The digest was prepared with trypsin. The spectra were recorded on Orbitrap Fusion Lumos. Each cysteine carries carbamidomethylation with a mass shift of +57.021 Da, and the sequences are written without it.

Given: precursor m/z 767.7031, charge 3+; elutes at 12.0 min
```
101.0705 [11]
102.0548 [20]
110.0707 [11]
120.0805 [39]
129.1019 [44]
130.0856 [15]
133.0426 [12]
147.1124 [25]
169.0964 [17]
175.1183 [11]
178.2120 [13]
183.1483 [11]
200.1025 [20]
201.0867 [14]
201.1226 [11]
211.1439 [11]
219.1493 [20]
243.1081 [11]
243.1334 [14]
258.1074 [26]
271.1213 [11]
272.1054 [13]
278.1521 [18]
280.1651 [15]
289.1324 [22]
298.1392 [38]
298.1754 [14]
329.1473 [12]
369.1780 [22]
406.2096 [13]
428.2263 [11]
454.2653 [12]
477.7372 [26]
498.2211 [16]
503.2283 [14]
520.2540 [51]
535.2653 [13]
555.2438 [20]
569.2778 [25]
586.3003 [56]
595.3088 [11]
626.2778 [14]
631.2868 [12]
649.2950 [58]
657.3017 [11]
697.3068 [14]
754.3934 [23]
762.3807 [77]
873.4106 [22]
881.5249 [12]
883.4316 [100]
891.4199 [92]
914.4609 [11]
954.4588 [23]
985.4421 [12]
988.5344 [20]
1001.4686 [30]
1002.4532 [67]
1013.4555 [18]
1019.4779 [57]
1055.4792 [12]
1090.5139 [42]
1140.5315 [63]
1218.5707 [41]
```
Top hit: CKPSLPAEAEGAAQELENQMK
Confidence: very high, 99%
Modified residues: only the fixed ones
Elemental formula: C95H157N27O35S2
Mass error: +4.3 ppm
Matched intensity: 83%
Bond coverage: 16 of 20
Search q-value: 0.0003
Ions assigned:
* 883.4316 = b8+
* 891.4199 = y7+
* 762.3807 = y6+
* 1002.4532 = y8-NH3+
* 1140.5315 = b11+
* 649.2950 = y5+
* 1019.4779 = y8+
* 586.3003 = b5+
* 520.2540 = y4+
* 129.1019 = y1-H2O+
* 1090.5139 = y9+
* 1218.5707 = y11+
* 298.1392 = internal PAE
* 1001.4686 = y8-H2O+
* 258.1074 = internal QE
* 477.7372 = b9++
* 569.2778 = b5-NH3+
* 147.1124 = y1+
* 954.4588 = b9+
* 754.3934 = b7+
* 369.1780 = internal PAEA
* 289.1324 = b2+
* 873.4106 = y7-H2O+
* 102.0548 = imm. E
* 200.1025 = internal AQ
* 278.1521 = y2+
* 169.0964 = internal PA
* 498.2211 = internal PAEAE
* 130.0856 = y1-NH3+
* 280.1651 = internal PSL-H2O
* 201.0867 = internal AE
* 243.1334 = internal EL
* 298.1754 = internal PSL
* 503.2283 = y4-NH3+
* 406.2096 = y3+
* 272.1054 = b2-NH3+
* 133.0426 = a1+
* 329.1473 = internal AQE
* 631.2868 = y5-H2O+
* 211.1439 = internal LP
* 243.1081 = internal NQ
* 271.1213 = b2-H2O+
* 183.1483 = internal LP-CO
* 201.1226 = internal SL
* 101.0705 = imm. Q
* 595.3088 = internal PSLPAE